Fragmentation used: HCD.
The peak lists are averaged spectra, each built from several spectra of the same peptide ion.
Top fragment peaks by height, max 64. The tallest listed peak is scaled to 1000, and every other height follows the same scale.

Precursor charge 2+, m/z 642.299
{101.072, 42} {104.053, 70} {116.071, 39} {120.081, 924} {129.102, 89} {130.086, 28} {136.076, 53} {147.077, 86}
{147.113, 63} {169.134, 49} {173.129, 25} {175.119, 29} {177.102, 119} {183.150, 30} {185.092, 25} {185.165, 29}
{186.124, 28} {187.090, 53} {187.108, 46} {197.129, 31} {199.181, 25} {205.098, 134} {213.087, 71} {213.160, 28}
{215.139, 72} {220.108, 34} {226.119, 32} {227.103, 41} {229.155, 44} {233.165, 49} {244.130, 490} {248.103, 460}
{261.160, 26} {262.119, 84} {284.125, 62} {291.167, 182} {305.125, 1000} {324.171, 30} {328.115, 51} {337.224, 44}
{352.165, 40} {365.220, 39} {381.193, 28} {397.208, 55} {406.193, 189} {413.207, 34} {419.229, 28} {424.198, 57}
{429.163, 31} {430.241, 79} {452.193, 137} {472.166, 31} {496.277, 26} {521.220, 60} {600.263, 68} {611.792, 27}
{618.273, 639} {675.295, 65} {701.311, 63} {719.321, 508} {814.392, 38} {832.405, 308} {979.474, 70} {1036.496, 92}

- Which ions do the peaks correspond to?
  * 147.113 = y1 +K
* 291.167 = y3 +GS
* 406.193 = y4 +D
* 521.220 = y5 +D
* 618.273 = y6 +P
* 719.321 = y7 +T
* 832.405 = y8 +I
* 979.474 = y9 +F
* 1036.496 = y10 +G
* 248.103 = b2 +(carb)-GF
* 305.125 = b3 +G
* 452.193 = b4 +F
* 129.102 = y1-H2O
* 130.086 = y1-NH3
* 600.263 = y6-H2O
* 701.311 = y7-H2O
* 814.392 = y8-H2O
* 220.108 = a2
* 424.198 = a4
* 177.102 = internal FG-CO
* 185.092 = internal PD-CO
* 197.129 = internal IT-H2O
* 205.098 = internal FG
* 213.087 = internal PD
* 215.139 = internal IT
* 233.165 = internal FI-CO
* 261.160 = internal FI
* 328.115 = internal PDD
* 352.165 = internal FGF
* 419.229 = internal GFIT
* 429.163 = internal TPDD
* 472.166 = internal PDDGS
* 120.081 = imm. F

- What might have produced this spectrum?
  (carb)-GFGFITPDDGSK
Estimated confidence: very strong, 99%

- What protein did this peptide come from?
  Cold shock protein CspA (cspA, P0A9X9), residues 17 to 28; number of other genes with the same peptide: 1.

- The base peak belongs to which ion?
  m/z 305.125 corresponds to b3, i.e. the first 3 residues (GFG), charge 1+.

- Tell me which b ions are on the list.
  b2, b3 and b4.